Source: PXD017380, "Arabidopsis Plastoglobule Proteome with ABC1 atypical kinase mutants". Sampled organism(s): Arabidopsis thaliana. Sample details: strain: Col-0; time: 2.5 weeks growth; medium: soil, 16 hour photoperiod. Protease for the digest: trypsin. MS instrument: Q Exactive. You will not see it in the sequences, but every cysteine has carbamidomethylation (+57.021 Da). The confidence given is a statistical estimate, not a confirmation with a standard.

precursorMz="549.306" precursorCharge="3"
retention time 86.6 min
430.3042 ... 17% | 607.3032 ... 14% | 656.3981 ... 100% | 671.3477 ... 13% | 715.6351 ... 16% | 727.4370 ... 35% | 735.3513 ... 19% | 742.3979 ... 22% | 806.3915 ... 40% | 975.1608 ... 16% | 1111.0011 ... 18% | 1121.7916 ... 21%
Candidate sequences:
  FAM(ox)LGAAGAIAPEILGK - 90%
Modified residues: oxidation on M3
Molecular formula: C75H124N18O21S
Theoretical neutral mass: 1644.8909 Da
Intensity explained: 64%
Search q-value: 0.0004
Stretches of unproven order: F1-G8, P12-E13, I14-K17
Fragment ions:
y4	430.3042
y6	656.3981
y7	727.4370
b8	735.3513
b9	806.3915